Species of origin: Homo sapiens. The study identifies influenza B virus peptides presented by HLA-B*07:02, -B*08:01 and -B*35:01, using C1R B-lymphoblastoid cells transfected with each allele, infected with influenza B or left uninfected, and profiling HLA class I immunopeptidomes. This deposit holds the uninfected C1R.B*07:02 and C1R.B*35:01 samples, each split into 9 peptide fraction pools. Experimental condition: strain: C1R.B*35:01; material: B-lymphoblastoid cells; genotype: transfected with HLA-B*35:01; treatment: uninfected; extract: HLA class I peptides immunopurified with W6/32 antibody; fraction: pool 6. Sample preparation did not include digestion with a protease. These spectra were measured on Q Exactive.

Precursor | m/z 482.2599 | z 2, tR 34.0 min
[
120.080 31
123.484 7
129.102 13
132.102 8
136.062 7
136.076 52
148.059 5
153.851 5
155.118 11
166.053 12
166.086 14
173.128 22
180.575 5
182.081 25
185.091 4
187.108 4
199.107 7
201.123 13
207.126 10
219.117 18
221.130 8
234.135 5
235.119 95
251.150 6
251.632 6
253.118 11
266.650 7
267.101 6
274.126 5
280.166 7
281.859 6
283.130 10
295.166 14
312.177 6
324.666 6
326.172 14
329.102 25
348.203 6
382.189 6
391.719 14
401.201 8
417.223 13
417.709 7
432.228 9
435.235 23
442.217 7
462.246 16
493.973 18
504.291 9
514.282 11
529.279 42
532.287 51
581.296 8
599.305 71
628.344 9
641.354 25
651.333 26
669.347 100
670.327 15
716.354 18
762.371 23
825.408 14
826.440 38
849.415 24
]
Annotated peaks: y1 at 182.081 | y2 at 295.166 | y3 at 432.228 | y4 at 529.279 | y5 at 628.344 | y7 at 826.440 | b2 at 235.119 | b4 at 435.235 | b5 at 532.287 | b5²⁺ at 266.650 | b6 at 669.347 | b7²⁺ at 391.719 | b4-H2O at 417.223 | b5-H2O at 514.282 | b6-H2O at 651.333 | b6-H2O²⁺ at 326.172 | a2 at 207.126 | a5 at 504.291 | a6 at 641.354 | internal TV-CO at 173.128 | internal PT at 199.107 | internal TV at 201.123 | internal HL at 251.150 | internal PHL at 348.203 | imm Y at 136.076
Call: HPTVPHLY - near certain
Mods: none
Monoisotopic mass: 962.4974 Da
Precursor error: +8.1 ppm
Matched intensity: 57%
Cleavages seen: 7 of 7
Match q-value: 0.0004
Source protein: Abnormal spindle-like microcephaly-associated protein (ASPM, Q8IZT6)
Protein positions: 867-874
Organism: Homo sapiens
Residues the ladder does not order: none